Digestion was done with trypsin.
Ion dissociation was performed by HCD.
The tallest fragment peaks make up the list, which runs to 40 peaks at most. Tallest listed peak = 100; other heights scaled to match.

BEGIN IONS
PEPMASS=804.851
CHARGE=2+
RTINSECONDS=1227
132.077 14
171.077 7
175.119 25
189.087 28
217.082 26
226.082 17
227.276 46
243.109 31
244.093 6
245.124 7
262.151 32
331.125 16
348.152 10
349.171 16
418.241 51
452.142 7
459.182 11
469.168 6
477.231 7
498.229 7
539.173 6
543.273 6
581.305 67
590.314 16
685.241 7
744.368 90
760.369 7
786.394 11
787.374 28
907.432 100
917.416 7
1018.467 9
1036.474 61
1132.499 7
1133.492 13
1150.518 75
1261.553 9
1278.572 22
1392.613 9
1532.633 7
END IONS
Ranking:
* SENQNEYYYGVSR (very high)
Mods: none
Elemental formula: C69H97N19O26
Matched intensity: 78%
Neutral mass: 1607.687 Da
Cleavage: one end was not made by the enzyme
Fragment assignments:
907.43  y7
744.37  y6
1150.52  y9
581.31  y5
1036.47  y8
418.24  y4
262.15  y2
243.11  int. NQ
189.09  a2
217.08  b2
175.12  y1
1278.57  y10
226.08  int. EN-H2O
331.13  b3
1133.49  y9-NH3
459.18  b4
1018.47  y8-H2O
1392.61  y11
1261.55  y10-NH3
685.24  b6-NH3
245.12  y2-NH3
1132.50  y9-H2O
244.09  int. EN